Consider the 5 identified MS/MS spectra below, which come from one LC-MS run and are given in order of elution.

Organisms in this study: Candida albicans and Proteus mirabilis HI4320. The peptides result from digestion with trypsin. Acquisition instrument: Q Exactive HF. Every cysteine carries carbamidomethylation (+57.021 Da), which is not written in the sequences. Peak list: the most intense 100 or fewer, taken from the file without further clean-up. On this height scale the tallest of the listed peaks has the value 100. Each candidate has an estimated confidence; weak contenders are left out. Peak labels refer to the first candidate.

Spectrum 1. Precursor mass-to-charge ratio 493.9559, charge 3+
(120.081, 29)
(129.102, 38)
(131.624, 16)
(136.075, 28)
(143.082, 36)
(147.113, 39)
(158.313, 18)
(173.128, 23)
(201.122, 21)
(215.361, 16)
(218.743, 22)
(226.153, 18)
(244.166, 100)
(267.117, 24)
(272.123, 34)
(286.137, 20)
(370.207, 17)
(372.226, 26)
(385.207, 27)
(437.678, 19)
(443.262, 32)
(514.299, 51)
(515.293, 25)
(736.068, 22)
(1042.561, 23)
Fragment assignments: y1-H2O (129.102), b2 (143.082), y1 (147.113), y2-H2O (226.153), y2 (244.166), b3 (272.123), LNAA internal (370.207), y4 (372.226), b4 (385.207), y5 (443.262), y6 (514.299)
Possible identities:
1. AAEIVLNAAIAAGAPK (99%)
Theoretical neutral mass: 1478.8457 Da | Error: +0.1 ppm | Explained intensity: 58% | Cleavages seen: 8 of 15 | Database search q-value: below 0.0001

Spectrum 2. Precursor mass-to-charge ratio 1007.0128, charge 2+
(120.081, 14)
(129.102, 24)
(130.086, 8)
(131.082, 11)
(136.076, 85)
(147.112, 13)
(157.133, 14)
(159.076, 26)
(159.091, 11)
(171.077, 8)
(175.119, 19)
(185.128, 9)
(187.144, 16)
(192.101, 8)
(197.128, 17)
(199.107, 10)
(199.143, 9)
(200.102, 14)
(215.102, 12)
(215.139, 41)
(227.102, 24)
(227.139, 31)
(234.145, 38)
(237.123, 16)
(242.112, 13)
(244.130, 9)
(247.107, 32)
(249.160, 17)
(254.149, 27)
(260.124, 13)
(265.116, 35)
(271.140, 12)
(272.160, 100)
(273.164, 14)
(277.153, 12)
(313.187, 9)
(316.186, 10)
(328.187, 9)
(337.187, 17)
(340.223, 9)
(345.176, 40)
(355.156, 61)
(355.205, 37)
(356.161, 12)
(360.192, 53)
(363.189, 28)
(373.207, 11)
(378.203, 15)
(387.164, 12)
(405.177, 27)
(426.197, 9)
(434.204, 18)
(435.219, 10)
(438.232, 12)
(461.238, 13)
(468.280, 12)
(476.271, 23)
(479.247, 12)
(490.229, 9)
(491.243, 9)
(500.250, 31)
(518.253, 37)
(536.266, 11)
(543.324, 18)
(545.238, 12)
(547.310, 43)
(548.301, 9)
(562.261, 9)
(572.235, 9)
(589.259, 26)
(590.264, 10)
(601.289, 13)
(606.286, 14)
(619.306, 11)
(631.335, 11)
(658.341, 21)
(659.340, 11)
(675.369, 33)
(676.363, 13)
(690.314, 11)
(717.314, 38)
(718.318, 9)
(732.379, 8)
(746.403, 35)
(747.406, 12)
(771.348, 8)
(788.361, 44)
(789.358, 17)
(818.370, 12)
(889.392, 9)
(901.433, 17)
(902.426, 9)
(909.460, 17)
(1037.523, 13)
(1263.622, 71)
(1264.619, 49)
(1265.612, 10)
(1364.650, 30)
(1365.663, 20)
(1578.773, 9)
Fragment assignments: y1-H2O (129.102), y1-NH3 (130.086), a2 (131.082), Y immonium (136.076), y1 (147.112), b2 (159.076), y2 (234.145), b3-H2O (254.149), AQA internal (271.140), b3 (272.160), b3 isotope (273.164), QAI internal (313.187), TLT internal (316.186), y3-H2O (345.176), IYT-H2O internal (360.192), y3 (363.189), IYT internal (378.203), YAQA internal (434.204), b4 (435.219), y4 (476.271), YTLT internal (479.247), b5-H2O (518.253), b5 (536.266), y5 (547.310), PEQYA internal (589.259), PEQYA internal isotope (590.264), b6-H2O (631.335), y6-NH3 (658.341), y6-NH3 isotope (659.340), y6 (675.369), PEQYAQ internal (717.314), PEQYAQ internal isotope (718.318), b7-H2O (732.379), y7 (746.403), y7 isotope (747.406), y8 (909.460), y9 (1037.523), y11 (1263.622), y11 isotope (1264.619), y11 2nd isotope (1265.612), y12 (1364.650), y12 isotope (1365.663), y14 (1578.773)
Possible identities:
1. SAIYTLTPEQYAQAIESK (99%)
Theoretical neutral mass: 2012.0102 Da | Error: +0.4 ppm | Explained intensity: 54% | Cleavages seen: 15 of 17 | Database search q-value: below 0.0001

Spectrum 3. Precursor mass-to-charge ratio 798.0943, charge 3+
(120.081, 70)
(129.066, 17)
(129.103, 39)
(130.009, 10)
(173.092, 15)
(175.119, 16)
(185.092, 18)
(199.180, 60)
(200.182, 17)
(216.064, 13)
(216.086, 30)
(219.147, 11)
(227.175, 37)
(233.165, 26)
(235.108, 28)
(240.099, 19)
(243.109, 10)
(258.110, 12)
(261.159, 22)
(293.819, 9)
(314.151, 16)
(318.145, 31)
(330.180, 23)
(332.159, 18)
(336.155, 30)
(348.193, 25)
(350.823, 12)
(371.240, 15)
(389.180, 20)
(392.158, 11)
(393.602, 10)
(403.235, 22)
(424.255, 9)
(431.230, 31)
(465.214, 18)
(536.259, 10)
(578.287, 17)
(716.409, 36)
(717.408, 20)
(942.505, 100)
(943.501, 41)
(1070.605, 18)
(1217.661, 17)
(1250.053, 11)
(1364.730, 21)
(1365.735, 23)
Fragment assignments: F immonium (120.081), y1 (175.119), a2 (199.180), a2 isotope (200.182), b2 (227.175), PSF-H2O internal (314.151), PSF internal (332.159), y3 (371.240), PSFV internal (431.230), y6 (716.409), y6 isotope (717.408), y8 (942.505), y8 isotope (943.501), y9 (1070.605), y10 (1217.661), y11 (1364.730), y11 isotope (1365.735)
Possible identities:
1. LLEQNPSFVFFKPEPFTPVR (90%)
Theoretical neutral mass: 2391.2627 Da | Error: -0.7 ppm | Explained intensity: 51% | Cleavages seen: 8 of 19 | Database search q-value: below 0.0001

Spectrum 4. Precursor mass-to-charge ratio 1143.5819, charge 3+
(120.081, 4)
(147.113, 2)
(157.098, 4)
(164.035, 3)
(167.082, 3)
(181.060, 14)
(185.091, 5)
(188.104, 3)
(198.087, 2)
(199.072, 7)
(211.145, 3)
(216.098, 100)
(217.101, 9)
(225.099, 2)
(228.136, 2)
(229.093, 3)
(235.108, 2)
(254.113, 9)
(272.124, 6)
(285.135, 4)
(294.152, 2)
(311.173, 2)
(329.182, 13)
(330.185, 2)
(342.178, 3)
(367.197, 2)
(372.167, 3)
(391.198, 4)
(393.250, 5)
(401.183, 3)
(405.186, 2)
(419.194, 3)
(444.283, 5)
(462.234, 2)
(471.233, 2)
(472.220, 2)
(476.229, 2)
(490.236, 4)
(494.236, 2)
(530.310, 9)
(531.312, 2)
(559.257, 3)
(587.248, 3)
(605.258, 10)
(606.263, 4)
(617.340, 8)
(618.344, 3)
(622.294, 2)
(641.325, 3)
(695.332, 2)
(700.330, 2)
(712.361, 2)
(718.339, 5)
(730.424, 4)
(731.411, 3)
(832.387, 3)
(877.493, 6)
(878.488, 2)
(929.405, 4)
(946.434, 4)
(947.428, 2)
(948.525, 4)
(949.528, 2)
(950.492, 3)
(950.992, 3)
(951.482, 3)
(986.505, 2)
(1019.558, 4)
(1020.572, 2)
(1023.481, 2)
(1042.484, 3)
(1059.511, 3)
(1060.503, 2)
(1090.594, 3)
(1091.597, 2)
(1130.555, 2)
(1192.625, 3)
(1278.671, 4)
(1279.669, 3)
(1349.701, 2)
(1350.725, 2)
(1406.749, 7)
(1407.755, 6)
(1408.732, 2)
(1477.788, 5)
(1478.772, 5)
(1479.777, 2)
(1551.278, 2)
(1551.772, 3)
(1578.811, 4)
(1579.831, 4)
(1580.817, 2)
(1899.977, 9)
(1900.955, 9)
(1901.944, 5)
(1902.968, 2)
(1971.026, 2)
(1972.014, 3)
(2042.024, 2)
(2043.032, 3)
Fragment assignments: F immonium (120.081), y1 (147.113), PS-CO internal (157.098), PS-H2O internal (167.082), PS internal (185.091), a2 (188.104), b2-H2O (198.087), b2-NH3 (199.072), LP internal (211.145), b2 (216.098), b2 isotope (217.101), SH internal (225.099), LN internal (228.136), NN internal (229.093), SF internal (235.108), PSS-H2O internal (254.113), PSS internal (272.124), HF internal (285.135), b3-H2O (311.173), b3 (329.182), b3 isotope (330.185), LNN internal (342.178), SHF internal (372.167), y3 (393.250), PSSF internal (419.194), SHFV internal (471.233), PSHTA internal (494.236), y4 (530.310), y4 isotope (531.312), PSSFAD internal (605.258), PSSFAD internal isotope (606.263), y5 (617.340), y5 isotope (618.344), y6 (730.424), y7 (877.493), y8 (948.525), y8 isotope (949.528), y19^2 (950.492), y19^2 isotope (950.992), y9 (1019.558), y10 (1090.594), y10 isotope (1091.597), y12 (1278.671), y12 isotope (1279.669), y13 (1349.701), y14 (1406.749), y14 isotope (1407.755), y15 (1477.788), y16 (1578.811), y19 (1899.977), y20 (1971.026), y20 isotope (1972.014), y21 (2042.024), y21 isotope (2043.032)
Possible identities:
1. SQLPSSFADLNNIAAPSHTAGASTAAAFLSHFVK (99%)
Theoretical neutral mass: 3427.7161 Da | Error: +2.3 ppm | Explained intensity: 69% | Cleavages seen: 19 of 33 | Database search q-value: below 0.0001

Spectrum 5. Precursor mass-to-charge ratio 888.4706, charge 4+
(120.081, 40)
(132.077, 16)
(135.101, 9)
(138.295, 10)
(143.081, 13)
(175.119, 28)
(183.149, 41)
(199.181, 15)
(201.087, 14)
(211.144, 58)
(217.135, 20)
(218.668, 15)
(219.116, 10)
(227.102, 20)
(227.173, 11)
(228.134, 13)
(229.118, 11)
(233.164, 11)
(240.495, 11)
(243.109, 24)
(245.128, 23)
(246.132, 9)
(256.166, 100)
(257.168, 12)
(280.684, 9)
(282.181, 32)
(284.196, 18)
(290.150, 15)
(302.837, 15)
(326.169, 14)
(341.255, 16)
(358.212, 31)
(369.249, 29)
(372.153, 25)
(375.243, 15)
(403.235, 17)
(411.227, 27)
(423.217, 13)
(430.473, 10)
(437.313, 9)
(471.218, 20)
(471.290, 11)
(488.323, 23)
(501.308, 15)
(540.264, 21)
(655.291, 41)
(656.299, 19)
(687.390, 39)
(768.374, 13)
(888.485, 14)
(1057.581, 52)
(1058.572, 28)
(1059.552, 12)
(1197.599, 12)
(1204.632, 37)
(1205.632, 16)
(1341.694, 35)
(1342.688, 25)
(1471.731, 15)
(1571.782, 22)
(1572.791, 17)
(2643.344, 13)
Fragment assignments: F immonium (120.081), b2 (143.081), y1 (175.119), b3 (256.166), b3 isotope (257.168), PLA internal (282.181), a4 (341.255), LFP internal (358.212), b4 (369.249), NQE internal (372.153), NQEV internal (471.218), y4 (501.308), PLAEE internal (540.264), PLAEED internal (655.291), PLAEED internal isotope (656.299), y5 (687.390), y9 (1057.581), y10 (1204.632), y10 isotope (1205.632), y11 (1341.694), y11 isotope (1342.688), y13 (1571.782), y13 isotope (1572.791)
Possible identities:
1. AALLFPLAEEDLINQEVITEHFGEAIWNLVR (90%)
Theoretical neutral mass: 3549.8508 Da | Error: +0.7 ppm | Explained intensity: 51% | Cleavages seen: 10 of 30 | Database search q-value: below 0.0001